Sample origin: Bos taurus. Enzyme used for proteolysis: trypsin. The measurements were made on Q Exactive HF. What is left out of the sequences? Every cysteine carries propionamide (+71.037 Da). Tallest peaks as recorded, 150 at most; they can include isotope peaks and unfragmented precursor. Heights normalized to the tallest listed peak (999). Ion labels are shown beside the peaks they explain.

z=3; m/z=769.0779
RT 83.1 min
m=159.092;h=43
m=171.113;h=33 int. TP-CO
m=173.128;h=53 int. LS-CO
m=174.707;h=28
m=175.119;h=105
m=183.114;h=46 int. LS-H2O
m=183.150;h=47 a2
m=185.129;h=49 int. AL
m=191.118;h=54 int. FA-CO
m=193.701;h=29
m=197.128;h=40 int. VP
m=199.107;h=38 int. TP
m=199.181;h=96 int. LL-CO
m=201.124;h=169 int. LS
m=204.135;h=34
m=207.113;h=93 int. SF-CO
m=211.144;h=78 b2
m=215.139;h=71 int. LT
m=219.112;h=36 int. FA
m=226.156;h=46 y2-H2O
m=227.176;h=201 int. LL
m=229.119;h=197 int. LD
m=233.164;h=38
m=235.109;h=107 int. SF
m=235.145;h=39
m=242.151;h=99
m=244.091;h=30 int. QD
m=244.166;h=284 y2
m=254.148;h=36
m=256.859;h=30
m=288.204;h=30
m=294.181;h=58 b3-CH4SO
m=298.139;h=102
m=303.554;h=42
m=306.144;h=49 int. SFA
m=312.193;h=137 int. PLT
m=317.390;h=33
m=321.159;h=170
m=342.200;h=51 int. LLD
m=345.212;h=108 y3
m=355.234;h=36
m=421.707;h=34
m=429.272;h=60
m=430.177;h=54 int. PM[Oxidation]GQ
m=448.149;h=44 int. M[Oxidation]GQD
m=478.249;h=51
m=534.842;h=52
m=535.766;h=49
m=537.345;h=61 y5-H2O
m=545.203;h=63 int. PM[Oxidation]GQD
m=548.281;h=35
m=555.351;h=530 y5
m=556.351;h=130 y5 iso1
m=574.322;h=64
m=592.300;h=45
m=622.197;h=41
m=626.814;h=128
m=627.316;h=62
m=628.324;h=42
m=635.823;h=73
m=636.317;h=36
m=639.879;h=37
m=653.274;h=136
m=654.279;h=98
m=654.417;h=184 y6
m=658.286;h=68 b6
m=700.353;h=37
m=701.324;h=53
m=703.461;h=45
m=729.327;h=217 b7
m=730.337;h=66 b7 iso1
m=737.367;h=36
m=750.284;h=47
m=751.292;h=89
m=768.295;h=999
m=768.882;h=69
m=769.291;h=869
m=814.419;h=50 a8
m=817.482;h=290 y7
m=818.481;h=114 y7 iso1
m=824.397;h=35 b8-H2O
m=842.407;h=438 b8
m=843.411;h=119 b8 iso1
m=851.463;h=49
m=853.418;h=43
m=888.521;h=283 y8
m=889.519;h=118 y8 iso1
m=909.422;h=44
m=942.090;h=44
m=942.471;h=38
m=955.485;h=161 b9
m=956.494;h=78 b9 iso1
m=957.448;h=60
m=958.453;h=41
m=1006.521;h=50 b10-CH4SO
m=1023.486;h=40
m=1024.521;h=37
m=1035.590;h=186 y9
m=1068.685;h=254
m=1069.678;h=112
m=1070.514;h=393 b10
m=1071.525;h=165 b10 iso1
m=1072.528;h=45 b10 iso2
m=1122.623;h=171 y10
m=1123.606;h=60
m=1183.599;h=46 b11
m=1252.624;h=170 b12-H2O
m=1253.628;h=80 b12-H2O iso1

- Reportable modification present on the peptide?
  Yes. Modification(s): oxidation on M3.

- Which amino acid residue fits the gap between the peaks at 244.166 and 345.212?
  Gap of 101.046 observed, consistent with residue mass 101.048 for threonine (T).

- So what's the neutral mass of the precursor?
  The neutral mass is 2304.212 Da, from (m/z − 1.00728) × 3.

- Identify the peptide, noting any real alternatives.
  IPM[Oxidation]GQDALLDLSFAYVPLTPK - very high

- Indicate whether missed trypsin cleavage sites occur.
  No, none.

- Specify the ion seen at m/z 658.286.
  m/z: 658.286 | Ion: b6 | Description: the first 6 residues (IPMGQD), charge 1+

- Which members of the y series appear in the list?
  y2, y3, y5, y6, y7, y8, y9 and y10.